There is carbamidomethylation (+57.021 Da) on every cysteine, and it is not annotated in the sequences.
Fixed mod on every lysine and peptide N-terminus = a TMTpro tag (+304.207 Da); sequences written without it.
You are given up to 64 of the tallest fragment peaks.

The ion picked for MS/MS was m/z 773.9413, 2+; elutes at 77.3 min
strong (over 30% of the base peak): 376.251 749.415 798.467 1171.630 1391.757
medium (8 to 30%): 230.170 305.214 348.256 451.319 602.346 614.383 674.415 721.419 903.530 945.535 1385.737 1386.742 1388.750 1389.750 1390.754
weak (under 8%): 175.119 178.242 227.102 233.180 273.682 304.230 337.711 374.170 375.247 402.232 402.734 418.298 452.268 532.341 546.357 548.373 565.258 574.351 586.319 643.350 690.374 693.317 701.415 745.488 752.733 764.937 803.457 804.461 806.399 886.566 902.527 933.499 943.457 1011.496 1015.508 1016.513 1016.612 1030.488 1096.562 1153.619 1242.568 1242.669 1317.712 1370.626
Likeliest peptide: APEFPSYK (near certain, 99%)
Molecular formula: C61[13C]14H113N11[15N]4O19 | Theoretical neutral mass: 1545.8688 Da | Precursor mass error: -0.5 ppm | Bonds covered: 6 of 7 | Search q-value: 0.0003 | From protein: Ubiquitin carboxyl-terminal hydrolase 48 (USP48, Q86UV5) | Protein positions: 682-689 | Organism: Homo sapiens | Residues whose order the peaks leave open: P2-E3
Matched peaks:
- 227.102: internal PE
- 305.214: intact tag
- 348.256: a1
- 374.170: internal PEF
- 376.251: b1
- 451.319: y1
- 574.351: a3
- 586.319: y7²⁺
- 602.346: b3
- 614.383: y2
- 701.415: y3
- 721.419: a4
- 749.415: b4
- 764.937: precursor-H2O²⁺
- 798.467: y4
- 933.499: b6
- 945.535: y5
- 1096.562: b7
- 1153.619: y7-H2O
- 1171.630: y7

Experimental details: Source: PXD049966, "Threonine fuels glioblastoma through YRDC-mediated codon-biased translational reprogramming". Material from Homo sapiens was analysed. The study asks how threonine and the tRNA t6A-modifying enzyme YRDC support elevated translation in glioblastoma stem cells. Proteomes of patient-derived glioblastoma stem cells grown in control or threonine-altered medium were compared using multiplexed TMTpro labelling. Sample details: strain: GSC456; material: glioblastoma stem cells; health: glioblastoma; fraction: 04. The digest was prepared with trypsin. Data were collected with HCD fragmentation on Orbitrap Fusion Lumos.